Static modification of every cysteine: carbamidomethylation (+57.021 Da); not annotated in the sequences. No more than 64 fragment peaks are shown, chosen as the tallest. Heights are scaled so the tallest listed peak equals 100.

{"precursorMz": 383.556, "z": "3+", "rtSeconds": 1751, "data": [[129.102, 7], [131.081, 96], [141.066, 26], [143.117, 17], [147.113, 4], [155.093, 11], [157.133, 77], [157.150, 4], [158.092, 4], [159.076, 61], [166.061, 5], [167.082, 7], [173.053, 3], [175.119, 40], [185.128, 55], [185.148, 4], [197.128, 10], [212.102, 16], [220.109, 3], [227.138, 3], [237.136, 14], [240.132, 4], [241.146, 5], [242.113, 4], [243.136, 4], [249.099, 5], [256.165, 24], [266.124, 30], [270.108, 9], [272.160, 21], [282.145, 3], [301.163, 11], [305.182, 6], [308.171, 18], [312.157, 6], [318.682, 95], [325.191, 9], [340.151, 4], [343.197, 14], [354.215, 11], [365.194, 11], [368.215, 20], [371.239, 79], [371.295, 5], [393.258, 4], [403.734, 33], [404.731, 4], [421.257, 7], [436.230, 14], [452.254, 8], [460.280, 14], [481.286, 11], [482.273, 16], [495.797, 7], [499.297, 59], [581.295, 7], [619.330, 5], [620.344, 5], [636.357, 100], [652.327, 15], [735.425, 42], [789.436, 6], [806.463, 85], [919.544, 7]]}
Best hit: ASAIAVHQPVR [99%]
Share of listed intensity explained: 86%; Cleavages seen: 8 of 10; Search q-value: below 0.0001; Protein: Cytidylate kinase (cmk, Q1LQG9); Location: 95-105; Taxon: Cupriavidus metallidurans; Precursor neutral mass: 1147.646 Da; Order not shown by the fragments: A1-S2, P9-V10
Peak assignments: a2 131.081 | b2-H2O 141.066 | internal AI-CO 157.133 | y1-NH3 158.092 | b2 159.076 | y1 175.119 | internal AI 185.128 | internal PV 197.128 | b3-H2O 212.102 | internal VH 237.136 | internal AIA 256.165 | internal HQ 266.124 | internal SAI 272.160 | internal AVH 308.171 | y5^2 318.682 | b4 343.197 | y3-NH3 354.215 | internal VHQ 365.194 | y6^2 368.215 | y3 371.239 | y7^2 403.734 | internal IAVH 421.257 | internal AVHQ 436.230 | y8^2 460.280 | y4-H2O 481.286 | y4-NH3 482.273 | y9^2 495.797 | y4 499.297 | y5-NH3 619.330 | y5 636.357 | y6 735.425 | y7-NH3 789.436 | y7 806.463 | y8 919.544

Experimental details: Species: Cupriavidus metallidurans CH34. Recorded for this sample: medium: Tris-buffered mineral salt medium with sodium gluconate. The peptides result from digestion with trypsin. Recorded with HCD fragmentation (instrument: Orbitrap Exploris 480).